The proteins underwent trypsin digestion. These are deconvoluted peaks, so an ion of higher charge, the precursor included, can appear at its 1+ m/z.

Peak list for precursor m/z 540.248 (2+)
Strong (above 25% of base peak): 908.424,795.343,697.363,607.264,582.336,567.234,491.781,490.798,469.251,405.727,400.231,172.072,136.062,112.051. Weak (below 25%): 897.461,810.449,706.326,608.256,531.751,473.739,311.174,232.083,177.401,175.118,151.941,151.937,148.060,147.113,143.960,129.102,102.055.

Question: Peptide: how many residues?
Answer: Residue count: 9.

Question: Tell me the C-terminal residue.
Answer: It is arginine (R).

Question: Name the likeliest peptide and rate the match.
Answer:
* GNLDLS[+79.9663]PQR: high, 99%

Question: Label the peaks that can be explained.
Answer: 175.118 is y1+, 400.231 is y3+, 567.234 is y4+, 795.343 is y6+, 908.424 is y7+, 172.072 is b2+, 469.251 is y4-H3PO4+, 582.336 is y5-H3PO4+, 697.363 is y6-H3PO4+, 810.449 is y7-H3PO4+, 405.727 is y7-H3PO4++

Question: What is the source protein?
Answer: Uncharacterized protein (A0A913X133), residues 235 to 243.